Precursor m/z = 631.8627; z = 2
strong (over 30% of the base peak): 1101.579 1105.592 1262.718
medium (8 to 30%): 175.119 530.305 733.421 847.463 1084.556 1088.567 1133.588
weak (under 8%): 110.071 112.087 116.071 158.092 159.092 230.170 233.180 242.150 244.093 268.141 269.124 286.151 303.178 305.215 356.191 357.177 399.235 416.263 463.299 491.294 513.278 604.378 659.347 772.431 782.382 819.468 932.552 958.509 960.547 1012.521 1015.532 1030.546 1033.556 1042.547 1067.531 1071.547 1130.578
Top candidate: [TMTpro]-WIENLQR - 99%
Mods: a TMTpro tag on the N-terminus; Chemical formula: C51[13C]7H92N14[15N]2O15; Calculated monoisotopic mass: 1261.7104 Da; Share of listed intensity explained: 38%; Bond coverage: 6 of 6; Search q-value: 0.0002; Measured neutral mass: 1261.711 Da; Order not shown by the fragments: none
Peak labels:
* 112.09 = immonium R-NH3
* 158.09 = y1-NH3+
* 159.09 = immonium W
* 175.12 = y1+
* 286.15 = y2-NH3+
* 303.18 = y2+
* 305.22 = intact tag
* 356.19 = internal NLQ
* 357.18 = internal IEN
* 399.24 = y3-NH3+
* 416.26 = y3+
* 463.30 = a1+
* 491.29 = b1+
* 513.28 = y4-NH3+
* 530.31 = y4+
* 604.38 = b2+
* 659.35 = y5+
* 733.42 = b3+
* 772.43 = y6+
* 819.47 = a4+
* 847.46 = b4+
* 932.55 = a5+
* 960.55 = b5+
* 1262.72 = p+

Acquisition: Species: Rattus norvegicus. Sample conditions: material: hippocampus; time: aged (70 weeks old at start); tmt mix: ethanol gavage and water gavage rats; fraction: 7. For digestion, trypsin was used. The instrument was Q Exactive HF.